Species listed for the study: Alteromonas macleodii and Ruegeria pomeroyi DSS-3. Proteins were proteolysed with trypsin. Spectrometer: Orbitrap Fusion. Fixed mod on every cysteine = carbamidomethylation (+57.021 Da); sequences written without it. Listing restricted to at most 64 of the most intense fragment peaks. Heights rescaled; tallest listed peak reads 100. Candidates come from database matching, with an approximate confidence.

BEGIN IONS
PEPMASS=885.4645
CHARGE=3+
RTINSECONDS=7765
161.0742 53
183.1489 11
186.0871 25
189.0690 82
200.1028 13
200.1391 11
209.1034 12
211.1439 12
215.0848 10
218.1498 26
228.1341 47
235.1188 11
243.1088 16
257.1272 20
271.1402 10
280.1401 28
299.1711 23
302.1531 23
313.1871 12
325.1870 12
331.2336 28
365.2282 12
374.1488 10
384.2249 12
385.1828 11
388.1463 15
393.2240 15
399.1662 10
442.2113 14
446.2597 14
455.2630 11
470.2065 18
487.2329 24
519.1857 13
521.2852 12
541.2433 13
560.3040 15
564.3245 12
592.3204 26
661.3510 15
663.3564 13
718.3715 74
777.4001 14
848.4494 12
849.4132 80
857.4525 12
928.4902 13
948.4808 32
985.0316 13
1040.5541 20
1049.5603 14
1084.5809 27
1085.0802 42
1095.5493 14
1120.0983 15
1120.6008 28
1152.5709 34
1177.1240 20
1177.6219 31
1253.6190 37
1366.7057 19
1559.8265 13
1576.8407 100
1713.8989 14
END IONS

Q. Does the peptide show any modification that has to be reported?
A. No.

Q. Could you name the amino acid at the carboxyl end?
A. Lysine, written K.

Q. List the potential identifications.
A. {"GMLNAAQIAAHPLLTGFVMGTNDLAK": "firm, 99%"}

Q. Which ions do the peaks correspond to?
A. 161.07: a2; 183.15: internal-PL-CO; 186.09: internal-NA; 189.07: b2; 200.10: internal-AQ; 200.14: y2-H2O; 209.10: internal-AH; 211.14: internal-PL; 218.15: y2; 228.13: internal-LN; 235.12: internal-HP; 271.14: internal-AAQ; 280.14: internal-AAH; 299.17: internal-LNA; 302.15: b3; 313.19: internal-AQI; 331.23: y3; 384.22: internal-AAQI; 385.18: internal-NAAQ; 388.15: internal-GTND; 393.22: internal-IAAH; 399.17: b4-NH3; 446.26: y4; 470.21: b5-NH3; 487.23: b5; 541.24: b6-NH3; 560.30: y5; 661.35: y6; 718.37: y7; 848.45: y16-H2O++; 849.41: y8; 857.45: y16++; 928.49: y18++; 948.48: y9; 985.03: y19++; 1040.55: y20-NH3++; 1084.58: y21++; 1085.08: y21++ isotope; 1095.55: y10; 1120.10: y22++; 1120.60: y22++ isotope; 1152.57: y11; 1177.12: y23++; 1177.62: y23++ isotope; 1253.62: y12; 1366.71: y13; 1559.83: b16; 1576.84: y15; 1713.90: y16

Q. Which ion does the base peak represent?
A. The signal at m/z 1576.8407 is annotated y15: the last 15 residues (PLLTGFVMGTNDLAK), charge 1+.

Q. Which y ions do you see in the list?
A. y2, y3, y4, y5, y6, y7, y8, y9, y10, y11, y12, y13, y15, y16, y18, y19, y21, y22 and y23.

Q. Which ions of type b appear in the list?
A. b2, b3, b5 and b16.

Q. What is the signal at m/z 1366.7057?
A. The peak at m/z 1366.7057 comes from y13, that is, the last 13 residues (LTGFVMGTNDLAK), charge 1+.